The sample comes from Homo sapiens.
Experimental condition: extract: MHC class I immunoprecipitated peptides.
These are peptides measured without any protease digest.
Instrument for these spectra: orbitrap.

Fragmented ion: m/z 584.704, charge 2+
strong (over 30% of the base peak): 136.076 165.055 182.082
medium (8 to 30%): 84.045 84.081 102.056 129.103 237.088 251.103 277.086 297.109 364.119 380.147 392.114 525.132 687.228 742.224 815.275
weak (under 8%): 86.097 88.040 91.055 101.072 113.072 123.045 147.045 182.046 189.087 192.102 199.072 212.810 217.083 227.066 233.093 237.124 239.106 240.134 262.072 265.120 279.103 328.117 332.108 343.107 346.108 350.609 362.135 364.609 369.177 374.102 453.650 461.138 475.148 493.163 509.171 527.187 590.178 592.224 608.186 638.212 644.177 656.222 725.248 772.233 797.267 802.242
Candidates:
#1 YTDM(ox)ESEDY [0.99]
Mods: oxidation on M4 | Elemental formula: C48H65N9O23S | Monoisotopic mass: 1167.3914 Da | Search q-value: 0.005 | From protein: E3 ubiquitin-protein ligase HUWE1 (HUWE1, Q7Z6Z7) | Protein positions: 4143-4151 | Species: Homo sapiens | Observed mass: 1167.393 Da | Residues the ladder does not order: Y1-T2, S6-E7
Fragment ions: {"182.08": "y1 +Y", "297.11": "y2 +D", "265.12": "b2 +YT", "380.15": "b3 +D", "527.19": "b4 +M(ox)", "656.22": "b5 +E", "279.10": "y2-H2O", "362.14": "b3-H2O", "509.17": "b4-H2O", "592.22": "b5-CH4SO", "638.21": "b5-H2O", "725.25": "b6-H2O", "237.12": "a2", "189.09": "int TD-CO", "199.07": "int TD-H2O", "217.08": "int TD", "277.09": "int M(ox)E", "332.11": "int SED", "346.11": "int TDM(ox)-H2O", "364.12": "int TDM(ox)", "374.10": "int DM(ox)E-H2O", "392.11": "int DM(ox)E", "493.16": "int TDM(ox)E", "84.05": "imm(E-H2O)", "88.04": "imm(D)", "102.06": "imm(E)", "136.08": "imm(Y)"}